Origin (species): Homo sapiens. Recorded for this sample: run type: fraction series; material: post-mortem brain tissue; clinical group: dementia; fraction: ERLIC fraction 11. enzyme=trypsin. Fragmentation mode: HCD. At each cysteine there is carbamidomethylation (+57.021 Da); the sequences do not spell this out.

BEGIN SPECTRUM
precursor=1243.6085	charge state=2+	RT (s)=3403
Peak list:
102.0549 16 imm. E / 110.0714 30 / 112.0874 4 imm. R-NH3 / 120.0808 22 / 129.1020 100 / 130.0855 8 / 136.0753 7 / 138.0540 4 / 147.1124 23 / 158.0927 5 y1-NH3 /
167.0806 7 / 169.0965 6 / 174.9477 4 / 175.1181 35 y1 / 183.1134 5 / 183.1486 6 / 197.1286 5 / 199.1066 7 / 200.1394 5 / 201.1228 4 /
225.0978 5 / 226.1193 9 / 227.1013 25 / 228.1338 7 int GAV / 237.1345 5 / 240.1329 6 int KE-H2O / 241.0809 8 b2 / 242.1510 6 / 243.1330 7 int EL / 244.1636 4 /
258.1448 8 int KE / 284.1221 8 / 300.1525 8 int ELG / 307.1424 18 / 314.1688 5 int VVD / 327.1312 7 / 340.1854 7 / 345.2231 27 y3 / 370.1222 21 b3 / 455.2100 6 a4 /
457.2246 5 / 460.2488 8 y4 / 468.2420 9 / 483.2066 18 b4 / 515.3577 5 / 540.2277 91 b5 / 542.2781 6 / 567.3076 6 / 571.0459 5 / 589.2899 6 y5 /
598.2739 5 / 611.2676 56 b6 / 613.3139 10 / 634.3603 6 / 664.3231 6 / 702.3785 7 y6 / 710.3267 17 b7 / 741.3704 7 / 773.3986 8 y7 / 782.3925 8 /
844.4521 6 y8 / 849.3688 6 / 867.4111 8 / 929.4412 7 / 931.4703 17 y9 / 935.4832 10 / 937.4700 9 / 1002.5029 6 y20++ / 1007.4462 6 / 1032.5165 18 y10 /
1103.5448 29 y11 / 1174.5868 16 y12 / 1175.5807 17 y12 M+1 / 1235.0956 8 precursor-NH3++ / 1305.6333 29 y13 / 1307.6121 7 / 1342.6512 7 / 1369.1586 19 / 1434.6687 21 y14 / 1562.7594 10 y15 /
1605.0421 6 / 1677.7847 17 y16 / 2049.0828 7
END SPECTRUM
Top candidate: [Gln->pyro-Glu]-QEELGAVVDKEMAATSAAIEDAVR
Match probability: 99%
Other possibilities: -
PTMs: cyclisation to pyroglutamate on the N-terminus; Monoisotopic mass: 2485.2006 Da; Share of listed intensity explained: 53%; Bond coverage: 21 of 23; Source protein: Huntingtin-interacting protein 1-related protein (HIP1R, O75146); Position in protein: 776-799; Stretches of unproven order: Q1-E2, A22-V23